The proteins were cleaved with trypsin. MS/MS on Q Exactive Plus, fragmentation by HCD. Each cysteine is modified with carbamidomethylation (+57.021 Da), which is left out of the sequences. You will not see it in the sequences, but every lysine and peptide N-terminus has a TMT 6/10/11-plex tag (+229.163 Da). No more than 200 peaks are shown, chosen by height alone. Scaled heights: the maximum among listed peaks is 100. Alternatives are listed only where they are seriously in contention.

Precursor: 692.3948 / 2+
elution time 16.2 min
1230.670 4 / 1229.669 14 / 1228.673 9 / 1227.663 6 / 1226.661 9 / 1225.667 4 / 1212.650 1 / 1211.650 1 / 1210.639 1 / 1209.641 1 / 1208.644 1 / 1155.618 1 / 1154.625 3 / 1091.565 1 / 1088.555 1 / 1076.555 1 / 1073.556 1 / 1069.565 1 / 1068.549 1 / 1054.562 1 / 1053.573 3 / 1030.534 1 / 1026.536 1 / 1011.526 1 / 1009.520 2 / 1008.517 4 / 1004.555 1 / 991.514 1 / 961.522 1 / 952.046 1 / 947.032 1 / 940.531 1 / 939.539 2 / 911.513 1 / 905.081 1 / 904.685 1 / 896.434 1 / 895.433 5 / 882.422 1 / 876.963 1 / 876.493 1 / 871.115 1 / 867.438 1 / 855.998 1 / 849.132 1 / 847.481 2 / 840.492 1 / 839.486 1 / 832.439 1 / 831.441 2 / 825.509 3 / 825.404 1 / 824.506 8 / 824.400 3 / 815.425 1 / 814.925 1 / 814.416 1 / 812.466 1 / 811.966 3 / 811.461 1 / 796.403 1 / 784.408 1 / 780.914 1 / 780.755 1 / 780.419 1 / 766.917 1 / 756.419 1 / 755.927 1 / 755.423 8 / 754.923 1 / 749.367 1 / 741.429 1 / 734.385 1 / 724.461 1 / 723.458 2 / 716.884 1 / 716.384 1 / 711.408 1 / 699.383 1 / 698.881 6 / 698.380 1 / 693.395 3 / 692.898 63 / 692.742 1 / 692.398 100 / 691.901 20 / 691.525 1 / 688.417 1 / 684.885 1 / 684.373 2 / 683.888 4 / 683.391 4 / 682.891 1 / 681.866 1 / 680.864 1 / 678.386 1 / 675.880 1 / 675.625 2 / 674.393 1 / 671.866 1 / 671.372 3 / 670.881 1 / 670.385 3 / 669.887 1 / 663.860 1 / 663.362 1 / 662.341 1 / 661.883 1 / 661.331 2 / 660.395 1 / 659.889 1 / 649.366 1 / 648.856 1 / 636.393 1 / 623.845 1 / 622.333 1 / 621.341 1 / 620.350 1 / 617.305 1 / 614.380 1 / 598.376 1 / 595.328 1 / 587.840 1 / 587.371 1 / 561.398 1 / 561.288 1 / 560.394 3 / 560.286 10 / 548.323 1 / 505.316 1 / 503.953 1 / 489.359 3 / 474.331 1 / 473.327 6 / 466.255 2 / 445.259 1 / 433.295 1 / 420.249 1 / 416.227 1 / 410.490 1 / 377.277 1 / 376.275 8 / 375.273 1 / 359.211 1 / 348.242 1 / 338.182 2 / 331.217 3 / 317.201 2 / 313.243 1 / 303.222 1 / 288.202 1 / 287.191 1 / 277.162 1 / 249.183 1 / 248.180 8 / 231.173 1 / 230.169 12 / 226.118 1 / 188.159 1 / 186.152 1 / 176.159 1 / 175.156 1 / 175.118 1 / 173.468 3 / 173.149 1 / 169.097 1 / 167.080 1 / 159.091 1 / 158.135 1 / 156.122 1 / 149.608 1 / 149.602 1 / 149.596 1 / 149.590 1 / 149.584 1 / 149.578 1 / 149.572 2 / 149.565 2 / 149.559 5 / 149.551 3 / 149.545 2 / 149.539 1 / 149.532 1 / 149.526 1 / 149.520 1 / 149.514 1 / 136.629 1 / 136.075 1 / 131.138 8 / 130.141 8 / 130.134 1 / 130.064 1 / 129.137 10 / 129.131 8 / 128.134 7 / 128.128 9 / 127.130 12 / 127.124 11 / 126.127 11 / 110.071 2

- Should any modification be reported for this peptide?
  Yes. What should be reported: deamidation on N3.

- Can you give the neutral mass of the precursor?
  Evaluating 2 × (m/z − 1.00728) gives 1382.775 Da.

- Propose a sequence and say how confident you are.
  TNN[Deamidated]TYALK
Confidence: very strong, 99%
Lower-ranked matches: none close

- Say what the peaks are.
  - y1 +K, 376.275
- y2 +L, 489.359
- y3 +A, 560.394
- y4 +Y, 723.458
- y5 +T, 824.506
- y6 +N[Deamidated], 939.539
- y7 +N, 1053.573
- b1 +T, 331.217
- b2 +N, 445.259
- b3 +N[Deamidated], 560.286
- b4 +T, 661.331
- b5 +Y, 824.400
- b6 +A, 895.433
- b7 +L, 1008.517
- a1, 303.222
- a5, 796.403
- a6, 867.438
- prec-H2O++, 683.391
- prec-NH3++, 683.888
- prec++, 692.398
- imm. Y, 136.075
- intact tag, 230.169
- tag reporter, 126.127
- tag reporter, 127.124
- tag reporter, 127.130
- tag reporter, 128.128
- tag reporter, 128.134
- tag reporter, 129.131
- tag reporter, 129.137
- tag reporter, 130.134
- tag reporter, 130.141
- tag reporter, 131.138
- intact tag isotope, 231.173
- y1 isotope, 377.277
- b3 isotope, 561.288
- y3 isotope, 561.398
- prec++ isotope, 692.898
- prec++ 2nd isotope, 693.395
- y4 isotope, 724.461
- b5 isotope, 825.404
- y5 isotope, 825.509
- b6 isotope, 896.434
- b7 isotope, 1009.520

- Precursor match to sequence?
  theoretical_mz=692.3978; error=-4.4 ppm.

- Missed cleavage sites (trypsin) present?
  No missed cleavages.

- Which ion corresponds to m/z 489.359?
  The m/z 489.359 peak is y2, meaning the last 2 residues (LK), charge 1+.